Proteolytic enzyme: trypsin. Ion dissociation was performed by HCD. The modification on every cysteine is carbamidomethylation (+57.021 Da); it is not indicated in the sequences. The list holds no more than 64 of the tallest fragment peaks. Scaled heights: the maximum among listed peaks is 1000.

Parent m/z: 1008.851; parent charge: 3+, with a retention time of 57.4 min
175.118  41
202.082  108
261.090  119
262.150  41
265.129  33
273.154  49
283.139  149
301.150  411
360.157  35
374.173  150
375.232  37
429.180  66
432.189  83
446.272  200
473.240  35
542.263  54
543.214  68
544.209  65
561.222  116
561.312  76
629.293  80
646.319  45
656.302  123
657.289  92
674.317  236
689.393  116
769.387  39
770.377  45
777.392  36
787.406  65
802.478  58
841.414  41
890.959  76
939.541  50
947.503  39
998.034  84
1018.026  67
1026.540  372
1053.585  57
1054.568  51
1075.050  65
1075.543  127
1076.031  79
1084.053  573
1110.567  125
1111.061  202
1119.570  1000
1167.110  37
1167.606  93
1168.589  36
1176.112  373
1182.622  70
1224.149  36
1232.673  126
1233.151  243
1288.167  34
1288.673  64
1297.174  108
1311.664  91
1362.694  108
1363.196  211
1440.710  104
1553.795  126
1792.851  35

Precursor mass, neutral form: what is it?
3023.531 Da, calculated as (m/z − 1.00728) × 3.

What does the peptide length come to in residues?
Residues: 27.

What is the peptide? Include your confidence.
NSVMELIAN(+0.98)GTLNILEEENHIKDALSR
Reliability: secure

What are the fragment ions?
  175.118 y1
  202.082 b2
  261.090 int ME
  262.150 y2
  273.154 a3
  283.139 b3-H2O
  301.150 b3
  360.157 int VME
  374.173 int MEL
  375.232 y3
  432.189 b4
  446.272 y4
  473.240 int VMEL
  544.209 b5-NH3
  646.319 a6
  656.302 b6-H2O
  657.289 b6-NH3
  674.317 b6
  689.393 y6
  769.387 b7-H2O
  770.377 b7-NH3
  777.392 y13++
  787.406 b7
  802.478 y7
  841.414 b8-NH3
  890.959 y15++
  939.541 y8
  947.503 y16++
  998.034 y17++
  1018.026 y18-NH3++
  1026.540 y18++
  1053.585 y9
  1075.050 y19-H2O++
  1075.543 y19-NH3++
  1084.053 y19++
  1110.567 y20-H2O++
  1111.061 y20-NH3++
  1119.570 y20++
  1167.110 y21-H2O++
  1167.606 y21-NH3++
  1176.112 y21++
  1182.622 y10
  1224.149 y22-NH3++
  1288.167 y23-H2O++
  1288.673 y23-NH3++
  1297.174 y23++
  1311.664 y11
  1362.694 y24++
  1363.196 y24++ isotope
  1440.710 y12
  1553.795 y13

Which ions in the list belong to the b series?
b2, b3, b4, b6 and b7.

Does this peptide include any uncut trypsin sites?
1 skipped, after K22.

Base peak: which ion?
What appears at m/z 1119.570 is y20++, namely the last 20 residues (ANGTLNILEEENHIKDALSR), charge 2+.

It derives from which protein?
Exportin-5 (XPO5, Q9HAV4), residues 92 to 118.